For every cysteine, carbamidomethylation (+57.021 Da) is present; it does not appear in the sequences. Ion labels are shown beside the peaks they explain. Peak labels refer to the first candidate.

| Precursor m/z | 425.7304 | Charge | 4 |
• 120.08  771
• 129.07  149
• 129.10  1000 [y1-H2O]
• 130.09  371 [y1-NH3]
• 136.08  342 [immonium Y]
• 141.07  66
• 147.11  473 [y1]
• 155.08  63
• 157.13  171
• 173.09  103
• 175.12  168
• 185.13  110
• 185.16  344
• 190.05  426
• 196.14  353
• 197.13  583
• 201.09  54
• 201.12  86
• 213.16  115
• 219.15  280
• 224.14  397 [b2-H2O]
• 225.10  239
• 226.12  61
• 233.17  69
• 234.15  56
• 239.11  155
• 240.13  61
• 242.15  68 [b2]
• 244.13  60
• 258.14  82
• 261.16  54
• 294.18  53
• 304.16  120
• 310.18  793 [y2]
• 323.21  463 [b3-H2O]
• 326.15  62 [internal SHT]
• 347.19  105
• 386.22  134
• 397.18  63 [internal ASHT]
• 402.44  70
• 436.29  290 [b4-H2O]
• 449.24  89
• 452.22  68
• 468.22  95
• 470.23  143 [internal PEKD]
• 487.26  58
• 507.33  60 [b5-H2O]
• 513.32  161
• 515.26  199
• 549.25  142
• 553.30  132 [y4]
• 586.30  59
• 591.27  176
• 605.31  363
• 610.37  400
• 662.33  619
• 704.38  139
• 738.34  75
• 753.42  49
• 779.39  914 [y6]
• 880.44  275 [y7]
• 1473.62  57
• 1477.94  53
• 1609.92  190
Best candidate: QLVLAASHTPEKDYK 0.90
Mods: none | Formula: C76H122N20O24 | Calculated mass: 1698.8941 Da | Mass error: -0.9 ppm | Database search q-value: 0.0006 | Protein match: Titin (A0A5K4F423) | Protein positions: 4736-4750 | Protein's organism: Schistosoma mansoni | Observed mass: 1698.892 Da

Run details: The origin of the sample is Schistosoma mansoni. The sample: material: esophageal fragment; time: adult, 45 days after mouse infection. The proteins underwent trypsin digestion.